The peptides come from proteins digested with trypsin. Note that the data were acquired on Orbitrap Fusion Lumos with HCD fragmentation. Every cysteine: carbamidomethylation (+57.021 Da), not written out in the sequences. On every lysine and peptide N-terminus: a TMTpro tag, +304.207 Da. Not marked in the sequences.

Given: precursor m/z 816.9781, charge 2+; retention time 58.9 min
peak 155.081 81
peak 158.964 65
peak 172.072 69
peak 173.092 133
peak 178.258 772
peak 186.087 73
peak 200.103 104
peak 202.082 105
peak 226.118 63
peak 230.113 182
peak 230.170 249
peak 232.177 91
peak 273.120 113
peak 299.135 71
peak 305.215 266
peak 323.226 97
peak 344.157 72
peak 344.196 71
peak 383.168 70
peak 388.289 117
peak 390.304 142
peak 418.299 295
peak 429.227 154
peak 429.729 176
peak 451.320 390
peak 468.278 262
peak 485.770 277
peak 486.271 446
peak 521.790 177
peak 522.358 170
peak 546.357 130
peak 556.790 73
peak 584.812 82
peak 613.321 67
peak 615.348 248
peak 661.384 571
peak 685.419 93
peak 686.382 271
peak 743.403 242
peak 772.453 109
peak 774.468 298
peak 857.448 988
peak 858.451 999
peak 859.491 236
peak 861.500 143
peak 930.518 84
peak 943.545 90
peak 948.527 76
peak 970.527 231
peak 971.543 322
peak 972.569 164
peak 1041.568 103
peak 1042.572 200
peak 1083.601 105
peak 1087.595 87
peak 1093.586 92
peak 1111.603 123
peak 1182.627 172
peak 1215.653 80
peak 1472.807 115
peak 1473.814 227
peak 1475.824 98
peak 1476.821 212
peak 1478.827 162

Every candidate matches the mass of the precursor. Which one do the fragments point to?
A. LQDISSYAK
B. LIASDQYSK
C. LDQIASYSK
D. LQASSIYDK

A; LQDISSYAK.

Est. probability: 99%
Annotation: y1 = 451.320; y2 = 522.358; y3 = 685.419; y4 = 772.453; y5 = 859.491; y6 = 972.569; y7 = 1087.595; y8 = 1215.653; b1 = 418.299; b2 = 546.357; b3 = 661.384; b4 = 774.468; b5 = 861.500; b6 = 948.527; b7 = 1111.603; b8 = 1182.627; b6-H2O = 930.518; b7-H2O = 1093.586; a1 = 390.304; a7 = 1083.601; cleaved tag = 305.215